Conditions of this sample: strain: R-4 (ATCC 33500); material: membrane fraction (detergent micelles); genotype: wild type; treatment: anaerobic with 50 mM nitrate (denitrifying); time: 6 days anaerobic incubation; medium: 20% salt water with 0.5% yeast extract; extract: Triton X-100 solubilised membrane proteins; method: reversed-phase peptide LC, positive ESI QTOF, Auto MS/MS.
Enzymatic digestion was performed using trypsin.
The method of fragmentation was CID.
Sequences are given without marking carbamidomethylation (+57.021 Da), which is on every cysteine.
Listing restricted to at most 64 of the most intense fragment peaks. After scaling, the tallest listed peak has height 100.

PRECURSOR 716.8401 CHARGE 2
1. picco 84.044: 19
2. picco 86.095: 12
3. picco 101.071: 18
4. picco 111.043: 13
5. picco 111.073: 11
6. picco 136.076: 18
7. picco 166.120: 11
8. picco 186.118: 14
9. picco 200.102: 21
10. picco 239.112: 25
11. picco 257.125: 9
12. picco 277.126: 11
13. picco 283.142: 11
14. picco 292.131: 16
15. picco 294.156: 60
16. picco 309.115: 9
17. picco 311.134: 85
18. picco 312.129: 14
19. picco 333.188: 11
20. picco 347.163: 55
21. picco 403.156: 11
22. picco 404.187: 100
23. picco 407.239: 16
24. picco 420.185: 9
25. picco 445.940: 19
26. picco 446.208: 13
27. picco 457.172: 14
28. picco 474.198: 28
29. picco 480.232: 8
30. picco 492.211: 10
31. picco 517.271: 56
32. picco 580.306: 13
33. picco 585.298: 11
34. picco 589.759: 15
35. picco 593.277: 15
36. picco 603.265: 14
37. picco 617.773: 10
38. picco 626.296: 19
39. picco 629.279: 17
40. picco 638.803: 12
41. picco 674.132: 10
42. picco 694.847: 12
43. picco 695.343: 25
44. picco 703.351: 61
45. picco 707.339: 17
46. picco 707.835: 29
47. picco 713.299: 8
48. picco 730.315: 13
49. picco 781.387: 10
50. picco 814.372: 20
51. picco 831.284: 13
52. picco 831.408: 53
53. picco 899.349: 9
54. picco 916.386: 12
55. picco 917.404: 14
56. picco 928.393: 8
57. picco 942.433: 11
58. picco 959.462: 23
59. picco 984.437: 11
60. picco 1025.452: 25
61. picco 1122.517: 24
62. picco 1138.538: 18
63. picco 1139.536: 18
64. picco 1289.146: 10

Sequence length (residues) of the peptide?
Number of residues: 12.

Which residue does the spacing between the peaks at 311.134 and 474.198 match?
The gap amounts to 163.064; the matching residue is tyrosine (Y) at residue mass 163.063.

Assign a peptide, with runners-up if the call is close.
1. (pyro)-QAQYQQWLGGDR: 0.90

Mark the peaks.
a(1) 84.04 | imm. L/I 86.10 | imm. Q 101.07 | imm. Y 136.08 | int AQ 200.10 | int QQ 257.13 | a(3) 283.14 | int QY 292.13 | b(3) 311.13 | y(3) 347.16 | y(4) 404.19 | int QYQ 420.19 | b(4)-NH3 457.17 | b(4) 474.20 | y(8)++ 480.23 | y(5) 517.27 | y(6) 703.35 | precursor-H2O++ 707.84 | b(6)-NH3 713.30 | b(6) 730.32 | y(7)-NH3 814.37 | y(7) 831.41 | b(7) 916.39 | y(8)-NH3 942.43 | y(8) 959.46 | y(9) 1122.52

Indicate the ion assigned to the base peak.
m/z 404.187 is due to y(4), that is, the last 4 residues (GGDR), charge 1+.

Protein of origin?
Extracellular solute-binding protein (rbsB-2, I3R826), residues 109 to 120.

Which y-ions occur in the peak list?
y3, y4, y5, y6, y7, y8 and y9.

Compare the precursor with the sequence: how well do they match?
The m/z calculates to 716.8338, so the error is +8.7 ppm.